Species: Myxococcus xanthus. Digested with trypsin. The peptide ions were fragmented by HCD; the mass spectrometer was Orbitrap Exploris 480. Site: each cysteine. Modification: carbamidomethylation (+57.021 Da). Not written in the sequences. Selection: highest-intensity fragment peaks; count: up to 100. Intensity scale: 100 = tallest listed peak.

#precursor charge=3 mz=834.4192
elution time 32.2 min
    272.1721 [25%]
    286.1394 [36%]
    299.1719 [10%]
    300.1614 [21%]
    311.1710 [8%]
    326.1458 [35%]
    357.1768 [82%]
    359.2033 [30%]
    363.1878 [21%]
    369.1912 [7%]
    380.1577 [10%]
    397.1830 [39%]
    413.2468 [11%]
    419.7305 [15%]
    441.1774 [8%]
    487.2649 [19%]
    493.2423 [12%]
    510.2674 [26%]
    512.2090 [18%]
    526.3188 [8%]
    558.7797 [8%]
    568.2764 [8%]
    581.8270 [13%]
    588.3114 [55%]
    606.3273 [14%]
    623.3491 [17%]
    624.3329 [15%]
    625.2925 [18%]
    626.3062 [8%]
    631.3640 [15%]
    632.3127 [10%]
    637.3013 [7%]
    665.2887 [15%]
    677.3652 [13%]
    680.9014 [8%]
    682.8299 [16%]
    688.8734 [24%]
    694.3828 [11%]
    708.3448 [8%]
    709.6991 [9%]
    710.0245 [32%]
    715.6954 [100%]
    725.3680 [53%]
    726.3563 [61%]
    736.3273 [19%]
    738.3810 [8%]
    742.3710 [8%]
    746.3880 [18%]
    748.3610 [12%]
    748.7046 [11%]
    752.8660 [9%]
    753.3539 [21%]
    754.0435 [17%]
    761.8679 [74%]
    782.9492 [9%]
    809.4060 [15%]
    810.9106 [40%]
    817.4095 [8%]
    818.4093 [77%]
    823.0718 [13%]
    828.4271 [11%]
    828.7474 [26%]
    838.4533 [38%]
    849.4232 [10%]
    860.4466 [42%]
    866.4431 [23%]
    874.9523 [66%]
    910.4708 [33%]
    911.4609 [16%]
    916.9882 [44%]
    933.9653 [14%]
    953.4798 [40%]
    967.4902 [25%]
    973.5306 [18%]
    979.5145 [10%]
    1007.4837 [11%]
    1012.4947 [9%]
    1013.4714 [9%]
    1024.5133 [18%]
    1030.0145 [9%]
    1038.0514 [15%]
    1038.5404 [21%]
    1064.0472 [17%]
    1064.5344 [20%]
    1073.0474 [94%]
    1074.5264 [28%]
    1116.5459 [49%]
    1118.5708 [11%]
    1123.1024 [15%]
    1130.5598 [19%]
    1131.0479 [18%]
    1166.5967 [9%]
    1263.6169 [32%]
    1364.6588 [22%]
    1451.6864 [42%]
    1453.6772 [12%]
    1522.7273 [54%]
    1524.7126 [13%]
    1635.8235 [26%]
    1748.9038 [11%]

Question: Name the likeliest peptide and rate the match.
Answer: AGLDPNNALLASTFYDLHTQSPR
P(correct): 99%

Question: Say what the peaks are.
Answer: 272.1721 [y2]; 286.1394 [int(GLD)]; 299.1719 [int(NAL)]; 326.1458 [int(PNN)]; 357.1768 [b4]; 359.2033 [y3]; 363.1878 [y6(2+)]; 397.1830 [int(PNNA)]; 419.7305 [y7(2+)]; 487.2649 [y4]; 510.2674 [int(PNNAL)]; 558.7797 [y9(2+)]; 568.2764 [b6]; 588.3114 [y5]; 623.3491 [int(PNNALL)]; 632.3127 [y10(2+)]; 665.2887 [b7-17]; 682.8299 [y11(2+)]; 708.3448 [y6-17]; 725.3680 [y6]; 726.3563 [y12(2+)]; 736.3273 [b8-17]; 752.8660 [y13-18(2+)]; 753.3539 [b8]; 754.0435 [y20(3+)]; 761.8679 [y13(2+)]; 809.4060 [y14-18(2+)]; 818.4093 [y14(2+)]; 828.7474 [parent-17(3+)]; 838.4533 [y7]; 866.4431 [b9]; 874.9523 [y15(2+)]; 910.4708 [y16(2+)]; 953.4798 [y8]; 967.4902 [y17(2+)]; 979.5145 [b10]; 1024.5133 [y18(2+)]; 1064.0472 [y19-18(2+)]; 1064.5344 [y19-17(2+)]; 1073.0474 [y19(2+)]; 1116.5459 [y9]; 1130.5598 [y20(2+)]; 1263.6169 [y10]; 1364.6588 [y11]; 1451.6864 [y12]; 1522.7273 [y13]; 1635.8235 [y14]; 1748.9038 [y15]